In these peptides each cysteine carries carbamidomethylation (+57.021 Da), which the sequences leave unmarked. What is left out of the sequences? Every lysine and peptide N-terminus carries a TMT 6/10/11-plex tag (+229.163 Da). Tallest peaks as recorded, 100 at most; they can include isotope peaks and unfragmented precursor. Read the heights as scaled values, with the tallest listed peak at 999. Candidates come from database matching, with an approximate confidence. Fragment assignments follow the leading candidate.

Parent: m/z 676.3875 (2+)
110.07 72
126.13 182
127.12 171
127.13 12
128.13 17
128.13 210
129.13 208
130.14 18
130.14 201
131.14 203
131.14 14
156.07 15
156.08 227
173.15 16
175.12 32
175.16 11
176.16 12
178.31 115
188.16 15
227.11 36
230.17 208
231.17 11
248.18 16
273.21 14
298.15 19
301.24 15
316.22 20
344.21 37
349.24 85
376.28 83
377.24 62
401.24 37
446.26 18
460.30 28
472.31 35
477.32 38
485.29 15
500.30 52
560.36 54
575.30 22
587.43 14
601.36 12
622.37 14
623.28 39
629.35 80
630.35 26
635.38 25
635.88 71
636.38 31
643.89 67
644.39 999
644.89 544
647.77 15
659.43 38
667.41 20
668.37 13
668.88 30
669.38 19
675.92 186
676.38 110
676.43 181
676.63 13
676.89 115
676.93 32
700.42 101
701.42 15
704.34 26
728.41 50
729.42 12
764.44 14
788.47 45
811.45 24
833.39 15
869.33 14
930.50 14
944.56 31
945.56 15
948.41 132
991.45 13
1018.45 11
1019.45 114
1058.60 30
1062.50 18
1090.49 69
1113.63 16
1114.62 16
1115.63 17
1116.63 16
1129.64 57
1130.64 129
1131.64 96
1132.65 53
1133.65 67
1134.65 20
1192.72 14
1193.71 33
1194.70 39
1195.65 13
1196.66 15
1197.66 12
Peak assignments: 126.13 is tag reporter; 127.12 is tag reporter; 127.13 is tag reporter; 128.13 is tag reporter; 128.13 is tag reporter; 129.13 is tag reporter; 130.14 is tag reporter; 130.14 is tag reporter; 131.14 is tag reporter; 131.14 is tag reporter; 230.17 is tag ion; 231.17 is tag ion M+1; 316.22 is a1; 344.21 is b1; 376.28 is y1; 401.24 is b2; 460.30 is y2-NH3; 472.31 is a3; 477.32 is y2; 500.30 is b3; 560.36 is y3-CH4SO; 629.35 is b4; 630.35 is b4 M+1; 644.39 is prec-CH4SO++; 644.89 is prec-CH4SO++ M+1; 659.43 is y4-CH4SO; 700.42 is a5; 701.42 is a5 M+1; 728.41 is b5; 729.42 is b5 M+1; 788.47 is y5-CH4SO; 811.45 is b6-CH4SO; 944.56 is y7-CH4SO; 945.56 is y7-CH4SO M+1
Best match: NGVEVM(+15.99)TK
Assignment confidence: 0.90
Formula: C52[13C]8H104N12[15N]2O18S
Calculated monoisotopic mass: 1350.7583 Da
Error: +1.6 ppm
Cleavages seen: 7 of 7
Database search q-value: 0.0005
Protein: Probable ribose-5-phosphate isomerase 3, chloroplastic (RPI3, Q9S726)
Location: 269-276
Organism: Arabidopsis thaliana
Measured neutral mass: 1350.760 Da
Residues whose order the peaks leave open: none

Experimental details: Organism: Arabidopsis thaliana. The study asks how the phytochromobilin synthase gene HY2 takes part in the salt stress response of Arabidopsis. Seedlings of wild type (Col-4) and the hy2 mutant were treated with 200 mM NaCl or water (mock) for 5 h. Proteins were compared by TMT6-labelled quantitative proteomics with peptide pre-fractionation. Proteins were digested with trypsin. Instrument and fragmentation method: Orbitrap Fusion Lumos, HCD.